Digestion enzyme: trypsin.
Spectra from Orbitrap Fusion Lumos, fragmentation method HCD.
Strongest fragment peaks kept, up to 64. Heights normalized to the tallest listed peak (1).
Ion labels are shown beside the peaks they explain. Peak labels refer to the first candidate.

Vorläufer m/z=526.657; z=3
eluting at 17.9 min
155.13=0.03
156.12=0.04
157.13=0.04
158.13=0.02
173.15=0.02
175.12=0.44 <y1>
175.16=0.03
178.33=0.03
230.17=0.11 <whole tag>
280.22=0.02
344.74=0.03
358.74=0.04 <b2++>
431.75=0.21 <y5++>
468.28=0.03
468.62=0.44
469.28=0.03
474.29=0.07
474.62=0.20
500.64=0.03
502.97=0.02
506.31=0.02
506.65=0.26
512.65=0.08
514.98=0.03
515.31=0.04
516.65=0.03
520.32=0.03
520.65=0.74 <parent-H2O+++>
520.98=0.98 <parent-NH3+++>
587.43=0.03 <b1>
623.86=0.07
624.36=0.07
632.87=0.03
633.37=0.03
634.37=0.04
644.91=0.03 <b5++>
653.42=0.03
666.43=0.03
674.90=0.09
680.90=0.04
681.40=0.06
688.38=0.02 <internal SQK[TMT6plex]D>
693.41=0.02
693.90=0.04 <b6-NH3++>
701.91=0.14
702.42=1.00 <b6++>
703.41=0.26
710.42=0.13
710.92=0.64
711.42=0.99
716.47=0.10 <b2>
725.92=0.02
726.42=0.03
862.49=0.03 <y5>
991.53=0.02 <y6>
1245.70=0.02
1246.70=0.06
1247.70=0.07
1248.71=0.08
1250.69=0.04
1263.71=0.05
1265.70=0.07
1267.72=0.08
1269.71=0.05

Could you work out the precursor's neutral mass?
1576.949 Da, calculated as (m/z − 1.00728) × 3.

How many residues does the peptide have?
Peptide length = 7 residues.

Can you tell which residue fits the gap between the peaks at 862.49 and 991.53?
For a gap of 129.04, the match is glutamate (E), with residue mass 129.04.

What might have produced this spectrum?
[TMT6plex]-K[TMT6plex]ESQK[TMT6plex]DR, 95%

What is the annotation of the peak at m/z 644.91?
The ion b5++ accounts for m/z 644.91: the first 5 residues (KESQK), charge 2+.